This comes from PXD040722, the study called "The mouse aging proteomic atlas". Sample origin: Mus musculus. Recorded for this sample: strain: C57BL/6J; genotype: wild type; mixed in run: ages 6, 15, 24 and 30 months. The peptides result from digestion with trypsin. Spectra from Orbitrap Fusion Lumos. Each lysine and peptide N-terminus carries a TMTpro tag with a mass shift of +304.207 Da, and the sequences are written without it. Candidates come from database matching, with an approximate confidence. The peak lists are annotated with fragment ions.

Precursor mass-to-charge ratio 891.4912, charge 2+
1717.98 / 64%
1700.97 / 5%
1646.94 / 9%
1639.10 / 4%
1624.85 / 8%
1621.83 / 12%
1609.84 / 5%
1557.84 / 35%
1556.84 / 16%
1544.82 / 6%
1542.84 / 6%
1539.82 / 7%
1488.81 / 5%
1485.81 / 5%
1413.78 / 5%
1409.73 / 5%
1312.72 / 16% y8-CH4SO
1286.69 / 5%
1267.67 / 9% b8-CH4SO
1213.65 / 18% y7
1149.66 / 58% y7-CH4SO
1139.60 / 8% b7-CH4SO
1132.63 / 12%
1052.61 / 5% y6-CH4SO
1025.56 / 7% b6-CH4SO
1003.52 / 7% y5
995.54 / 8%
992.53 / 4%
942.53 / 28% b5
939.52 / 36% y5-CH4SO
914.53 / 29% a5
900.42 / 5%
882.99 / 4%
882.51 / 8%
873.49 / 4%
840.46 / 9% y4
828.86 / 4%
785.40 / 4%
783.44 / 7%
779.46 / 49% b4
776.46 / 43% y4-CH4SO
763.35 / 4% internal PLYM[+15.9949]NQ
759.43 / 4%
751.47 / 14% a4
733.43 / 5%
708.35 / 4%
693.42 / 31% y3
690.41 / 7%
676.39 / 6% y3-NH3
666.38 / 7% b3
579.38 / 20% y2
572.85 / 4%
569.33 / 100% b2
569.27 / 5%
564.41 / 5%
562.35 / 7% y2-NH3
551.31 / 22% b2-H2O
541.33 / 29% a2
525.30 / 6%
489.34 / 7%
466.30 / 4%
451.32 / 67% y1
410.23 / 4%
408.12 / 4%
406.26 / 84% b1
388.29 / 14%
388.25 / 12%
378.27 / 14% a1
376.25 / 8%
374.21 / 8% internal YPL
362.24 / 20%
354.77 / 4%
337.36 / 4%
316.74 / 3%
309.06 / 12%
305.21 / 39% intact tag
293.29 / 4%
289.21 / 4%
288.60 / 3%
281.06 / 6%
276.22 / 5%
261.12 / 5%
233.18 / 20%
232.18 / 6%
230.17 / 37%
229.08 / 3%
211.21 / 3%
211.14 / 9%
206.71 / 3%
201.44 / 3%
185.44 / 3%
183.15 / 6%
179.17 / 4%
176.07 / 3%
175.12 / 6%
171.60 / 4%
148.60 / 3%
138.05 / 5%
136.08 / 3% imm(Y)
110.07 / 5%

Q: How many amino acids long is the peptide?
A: Residues: 9.

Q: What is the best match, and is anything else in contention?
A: TYPLYM[+15.9949]NQK - 0.99

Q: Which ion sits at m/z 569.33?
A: For m/z 569.33, the assignment is b2: the first 2 residues (TY), charge 1+.

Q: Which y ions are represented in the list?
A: y1, y2, y3, y4, y5 and y7.

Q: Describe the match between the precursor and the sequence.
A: From the calculated m/z, 891.4912, an error of 0.0 ppm follows.